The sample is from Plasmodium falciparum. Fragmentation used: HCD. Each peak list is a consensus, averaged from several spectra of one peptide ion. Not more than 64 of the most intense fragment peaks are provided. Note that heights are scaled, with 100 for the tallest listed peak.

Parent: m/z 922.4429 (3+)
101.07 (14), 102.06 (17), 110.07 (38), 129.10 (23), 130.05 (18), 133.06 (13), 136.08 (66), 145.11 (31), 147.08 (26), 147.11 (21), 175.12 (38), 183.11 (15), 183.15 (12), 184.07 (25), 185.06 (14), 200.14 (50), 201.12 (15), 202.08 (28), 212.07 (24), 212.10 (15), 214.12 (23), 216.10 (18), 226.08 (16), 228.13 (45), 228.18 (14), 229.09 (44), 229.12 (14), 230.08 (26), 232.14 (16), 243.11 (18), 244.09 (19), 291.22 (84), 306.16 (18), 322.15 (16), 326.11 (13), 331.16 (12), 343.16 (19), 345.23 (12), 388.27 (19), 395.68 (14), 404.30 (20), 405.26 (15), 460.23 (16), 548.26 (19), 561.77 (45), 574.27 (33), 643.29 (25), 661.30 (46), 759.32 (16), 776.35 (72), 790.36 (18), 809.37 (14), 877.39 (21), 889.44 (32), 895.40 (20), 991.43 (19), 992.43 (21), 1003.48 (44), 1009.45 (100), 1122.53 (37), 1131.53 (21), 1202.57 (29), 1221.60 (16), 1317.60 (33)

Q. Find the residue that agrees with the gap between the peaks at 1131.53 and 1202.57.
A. Taking the difference yields 71.04, in agreement with alanine (A), residue mass 71.04.

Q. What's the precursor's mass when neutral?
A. From (m/z − 1.00728) × 3 we get 2764.307 Da.

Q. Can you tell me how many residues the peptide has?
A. A total of 23 residues.

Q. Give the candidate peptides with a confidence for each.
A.
#1 [iTRAQ4plex]-SNNNSFSNIVNIDAQNINNNQMR	0.99

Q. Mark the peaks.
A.
  101.07 imm(Q)
  145.11 whole tag
  175.12 y1
  184.07 internal NS-18
  200.14 internal NI-28
  201.12 internal ID-28
  202.08 internal NS
  214.12 internal VN
  228.13 internal NI
  229.09 internal NN
  229.12 internal ID
  232.14 b1
  243.11 internal QN
  306.16 y2
  343.16 internal NID
  460.23 b3
  548.26 y4
  574.27 b4
  643.29 b5-18
  661.30 b5
  759.32 y6-17
  776.35 y6
  790.36 b6-18
  877.39 b7-18
  889.44 y7
  895.40 b7
  991.43 b8-18
  992.43 b8-17
  1003.48 y8
  1009.45 b8
  1122.53 b9
  1131.53 y9
  1202.57 y10
  1221.60 b10
  1317.60 y11

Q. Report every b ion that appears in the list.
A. b1, b3, b4, b5, b7, b8, b9 and b10.

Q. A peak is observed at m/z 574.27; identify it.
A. What appears at m/z 574.27 is b4, namely the first 4 residues (SNNN), charge 1+.

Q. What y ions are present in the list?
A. y1, y2, y4, y6, y7, y8, y9, y10 and y11.